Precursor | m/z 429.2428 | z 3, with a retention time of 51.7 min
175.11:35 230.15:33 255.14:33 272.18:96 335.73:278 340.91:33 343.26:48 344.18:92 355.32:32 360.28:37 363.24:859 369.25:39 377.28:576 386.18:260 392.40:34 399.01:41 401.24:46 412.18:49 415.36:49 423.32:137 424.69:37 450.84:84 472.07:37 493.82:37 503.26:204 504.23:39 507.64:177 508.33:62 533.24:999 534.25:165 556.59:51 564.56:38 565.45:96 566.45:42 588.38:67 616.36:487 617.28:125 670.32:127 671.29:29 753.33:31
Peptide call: (tmt)-LC(cam)LHFNPR [almost certain]
Mods: a TMT 6/10/11-plex tag on the N-terminus and carbamidomethylation on C2; Intensity explained: 70%; Cleavages seen: 7 of 7; Precursor neutral mass: 1284.707 Da; Peptide ends: one end was not made by the enzyme; Residues whose order the peaks leave open: none
Peak identities: 175.11 = y(1); 272.18 = y(2); 386.18 = y(3); 533.24 = y(4); 670.32 = y(5); 335.73 = y(5)++; 392.40 = y(6)++; 343.26 = b(1); 503.26 = b(2); 616.36 = b(3); 753.33 = b(4); 377.28 = b(4)++; 450.84 = b(5)++; 507.64 = b(6)++; 255.14 = y(2)-NH3; 588.38 = a(3); 423.32 = prec-H2O+++; 504.23 = b(2) isotope; 534.25 = y(4) isotope; 617.28 = b(3) isotope; 671.29 = y(5) isotope

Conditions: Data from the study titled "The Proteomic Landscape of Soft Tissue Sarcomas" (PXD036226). The biological material was derived from Homo sapiens. Protease: trypsin. Instrument used: Orbitrap Fusion Lumos. Fragmentation used: CID. Fragments were measured at unit resolution, so match them within 0.5 m/z.